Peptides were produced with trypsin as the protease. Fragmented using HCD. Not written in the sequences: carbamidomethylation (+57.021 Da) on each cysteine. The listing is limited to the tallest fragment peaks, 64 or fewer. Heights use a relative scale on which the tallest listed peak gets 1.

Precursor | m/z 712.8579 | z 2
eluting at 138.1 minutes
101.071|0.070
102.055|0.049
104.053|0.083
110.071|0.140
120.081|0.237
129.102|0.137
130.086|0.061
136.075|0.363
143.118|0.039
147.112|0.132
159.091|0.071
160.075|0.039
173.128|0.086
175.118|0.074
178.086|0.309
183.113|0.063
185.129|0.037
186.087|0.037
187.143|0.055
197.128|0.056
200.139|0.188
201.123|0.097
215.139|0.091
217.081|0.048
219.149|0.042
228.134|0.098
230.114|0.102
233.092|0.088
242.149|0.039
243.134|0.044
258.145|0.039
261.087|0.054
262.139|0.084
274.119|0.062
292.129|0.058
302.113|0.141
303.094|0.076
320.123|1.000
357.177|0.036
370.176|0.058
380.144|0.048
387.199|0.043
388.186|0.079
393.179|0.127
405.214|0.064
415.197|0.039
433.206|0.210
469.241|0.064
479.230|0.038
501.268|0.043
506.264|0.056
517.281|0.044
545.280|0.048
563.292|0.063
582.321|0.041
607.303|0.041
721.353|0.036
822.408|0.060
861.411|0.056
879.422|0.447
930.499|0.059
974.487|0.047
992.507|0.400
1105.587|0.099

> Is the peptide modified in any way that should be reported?
Yes, as follows: acetylation on the N-terminus.

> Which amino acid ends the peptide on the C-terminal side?
K = lysine.

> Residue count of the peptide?
12 residues in total.

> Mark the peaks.
y1 +K 147.11, y2 +D 262.14, y3 +M 393.18, y4 +I 506.26, y5 +T 607.30, y6 +N 721.35, y7 +T 822.41, y8 +G 879.42, y9 +L 992.51, y10 +I 1105.59, b2 +[Acetyl]-YN 320.12, b3 +I 433.21, y1-H2O 129.10, y1-NH3 130.09, y8-H2O 861.41, y9-H2O 974.49, b2-H2O 302.11, b2-NH3 303.09, b3-H2O 415.20, a1 178.09, a2 292.13, a3 405.21, int(TI-CO) 187.14, int(TI-H2O) 197.13, int(NI-CO) 200.14, int(TI) 215.14, int(NI) 228.13, immonium M 104.05, immonium Y 136.08

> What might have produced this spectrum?
#1 [Acetyl]-YNILGTNTIMDK	0.99

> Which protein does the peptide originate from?
Heterogeneous nuclear ribonucleoprotein U (HNRNPU, Q00839), residues 525 to 536.

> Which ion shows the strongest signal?
m/z 320.123 represents b2, namely the first 2 residues (YN), charge 1+.